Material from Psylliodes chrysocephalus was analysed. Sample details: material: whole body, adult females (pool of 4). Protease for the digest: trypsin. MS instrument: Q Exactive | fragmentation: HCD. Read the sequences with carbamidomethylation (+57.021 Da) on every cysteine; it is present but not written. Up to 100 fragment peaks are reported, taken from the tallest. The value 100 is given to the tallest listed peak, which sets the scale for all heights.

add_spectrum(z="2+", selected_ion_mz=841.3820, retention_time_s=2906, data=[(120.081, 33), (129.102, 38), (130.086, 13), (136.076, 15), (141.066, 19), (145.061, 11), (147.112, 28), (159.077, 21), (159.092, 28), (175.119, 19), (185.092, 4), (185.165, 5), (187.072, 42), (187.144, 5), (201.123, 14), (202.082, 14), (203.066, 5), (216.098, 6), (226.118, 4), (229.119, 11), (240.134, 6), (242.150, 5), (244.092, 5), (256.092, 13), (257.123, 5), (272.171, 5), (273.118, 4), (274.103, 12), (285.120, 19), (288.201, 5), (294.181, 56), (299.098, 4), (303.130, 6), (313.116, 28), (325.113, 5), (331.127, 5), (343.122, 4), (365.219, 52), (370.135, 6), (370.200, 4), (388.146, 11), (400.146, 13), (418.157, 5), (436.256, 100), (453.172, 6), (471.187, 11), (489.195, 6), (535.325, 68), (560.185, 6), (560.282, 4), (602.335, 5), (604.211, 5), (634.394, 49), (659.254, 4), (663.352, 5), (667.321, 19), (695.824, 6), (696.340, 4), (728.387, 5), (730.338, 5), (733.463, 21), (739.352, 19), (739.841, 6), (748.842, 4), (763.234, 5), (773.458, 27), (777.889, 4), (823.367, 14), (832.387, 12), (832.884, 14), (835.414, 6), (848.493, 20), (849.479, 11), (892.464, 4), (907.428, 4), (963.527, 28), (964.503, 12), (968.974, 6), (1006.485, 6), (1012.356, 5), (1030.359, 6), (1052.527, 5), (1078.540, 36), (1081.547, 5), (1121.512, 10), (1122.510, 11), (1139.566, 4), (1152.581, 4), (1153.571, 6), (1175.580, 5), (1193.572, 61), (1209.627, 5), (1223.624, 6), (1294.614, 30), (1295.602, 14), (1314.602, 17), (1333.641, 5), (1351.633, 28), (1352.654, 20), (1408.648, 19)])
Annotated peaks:
- imm. F, 120.08
- y1-H2O, 129.10
- y1-NH3, 130.09
- internal SG, 145.06
- y1, 147.11
- a2, 159.08
- b2, 187.07
- internal SGG, 202.08
- internal DS, 203.07
- internal GGT, 216.10
- internal VAA, 242.15
- b3-H2O, 256.09
- b3, 274.10
- y2, 294.18
- a4, 303.13
- b4-H2O, 313.12
- b4, 331.13
- y3, 365.22
- b5-H2O, 370.14
- b5, 388.15
- y4, 436.26
- b6-H2O, 471.19
- b6, 489.20
- y5, 535.33
- y6, 634.39
- y13-H2O++, 667.32
- y14-H2O++, 695.82
- y7, 733.46
- y15-H2O++, 739.35
- y15-NH3++, 739.84
- precursor-H2O++, 832.39
- precursor-H2O++ iso1, 832.88
- y8, 848.49
- y9, 963.53
- b11-H2O, 1030.36
- y10, 1078.54
- y11, 1193.57
- y12, 1294.61
- y13-H2O, 1333.64
- y13, 1351.63
- y14, 1408.65
Proposed peptide: ADSGGTDDDDVVVAAFK, probability 0.99
Mods: none; Elemental formula: C70H108N18O30; Precursor mass error: +0.9 ppm; Explained intensity: 67%; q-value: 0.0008; Precursor neutral mass: 1680.749 Da; Cleavage: one end was not made by the enzyme